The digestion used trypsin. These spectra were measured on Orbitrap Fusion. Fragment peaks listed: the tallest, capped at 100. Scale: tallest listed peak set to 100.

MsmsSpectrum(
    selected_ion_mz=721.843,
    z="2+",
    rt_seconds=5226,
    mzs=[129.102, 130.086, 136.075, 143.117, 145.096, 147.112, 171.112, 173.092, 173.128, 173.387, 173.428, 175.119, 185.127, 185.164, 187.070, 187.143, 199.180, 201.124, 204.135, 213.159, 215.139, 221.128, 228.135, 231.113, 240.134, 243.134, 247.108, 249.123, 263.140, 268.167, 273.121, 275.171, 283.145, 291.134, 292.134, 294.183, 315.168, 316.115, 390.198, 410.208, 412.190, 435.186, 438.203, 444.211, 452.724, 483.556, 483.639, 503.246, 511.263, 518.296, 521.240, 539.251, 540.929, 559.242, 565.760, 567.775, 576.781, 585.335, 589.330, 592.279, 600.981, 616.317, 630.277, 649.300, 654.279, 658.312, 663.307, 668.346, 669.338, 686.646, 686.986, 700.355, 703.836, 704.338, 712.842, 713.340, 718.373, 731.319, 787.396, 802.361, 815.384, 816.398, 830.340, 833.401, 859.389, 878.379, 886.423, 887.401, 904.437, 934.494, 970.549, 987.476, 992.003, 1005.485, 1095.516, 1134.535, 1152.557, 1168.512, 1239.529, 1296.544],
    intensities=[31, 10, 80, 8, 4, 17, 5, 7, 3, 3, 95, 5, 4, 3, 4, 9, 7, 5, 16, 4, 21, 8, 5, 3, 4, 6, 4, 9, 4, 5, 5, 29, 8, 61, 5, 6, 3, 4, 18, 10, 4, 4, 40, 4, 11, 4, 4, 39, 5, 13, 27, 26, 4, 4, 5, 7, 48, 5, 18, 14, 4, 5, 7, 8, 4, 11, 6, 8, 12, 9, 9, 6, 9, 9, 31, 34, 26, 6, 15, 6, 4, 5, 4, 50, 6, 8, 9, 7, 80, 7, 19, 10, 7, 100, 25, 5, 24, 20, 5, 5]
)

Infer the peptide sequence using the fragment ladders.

The precursor, m/z 721.843 with charge state 2+, has neutral mass 1441.671 Da.

y series read C-terminus first; origin at water plus a proton (19.018):
y1 147.112: +128.094 = K
y2 204.135: +57.023 = G
y3 275.171: +71.036 = A
y4 390.198: +115.027 = D
y5 518.296: +128.098 = K
y6 589.330: +71.034 = A
y7 718.373: +129.043 = E
y8 833.401: +115.028 = D
y9 904.437: +71.036 = A
y10 1005.485: +101.048 = T
y11 1152.557: +147.072 = F
What is left from the last y ion to MH+: 290.12 = a gap of unknown composition

b series (read from the N-terminus; start 1.007, a proton):
b? 291.134: +290.127 = a gap of unknown composition
b? 438.203: +147.069 = F
b? 539.251: +101.048 = T
b? 1168.512: +629.261 = a gap of unknown composition
From the end of the b ladder to the whole peptide (MH+, less water): 256.16 = a gap, perhaps K + Q

Partial sequence: [gap 290.127]FTADEAKDAGK.

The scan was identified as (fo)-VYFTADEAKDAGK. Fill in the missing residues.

Gap 290.127 -> (fo)-VY (290.127)
Whole peptide: calculated 1441.673 Da, measured 1441.671.

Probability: 0.90
Assignments: 129.102 -> y1-H2O, 130.086 -> y1-NH3, 136.075 -> Y immonium, 145.096 -> int TA-CO, 147.112 -> y1, 173.092 -> int TA, 187.070 -> int AD, 204.135 -> y2, 221.128 -> int FT-CO, 231.113 -> int FT-H2O, 249.123 -> int FT, 263.140 -> a2, 273.121 -> b2-H2O, 275.171 -> y3, 291.134 -> b2, 315.168 -> int AKD, 316.115 -> int ADE, 390.198 -> y4, 410.208 -> a3, 412.190 -> int YFT, 435.186 -> int FTAD, 438.203 -> b3, 444.211 -> y9-NH3(2+), 452.724 -> y9(2+), 503.246 -> y10(2+), 518.296 -> y5, 521.240 -> b4-H2O, 539.251 -> b4, 567.775 -> y11-H2O(2+), 576.781 -> y11(2+), 589.330 -> y6, 592.279 -> b5-H2O, 649.300 -> y12-H2O(2+), 658.312 -> y12(2+), 712.842 -> precursor-H2O(2+), 713.340 -> precursor-H2O(2+) 13C, 718.373 -> y7, 815.384 -> y8-H2O, 833.401 -> y8, 886.423 -> y9-H2O, 904.437 -> y9, 987.476 -> y10-H2O, 1005.485 -> y10, 1134.535 -> y11-H2O, 1152.557 -> y11, 1168.512 -> b10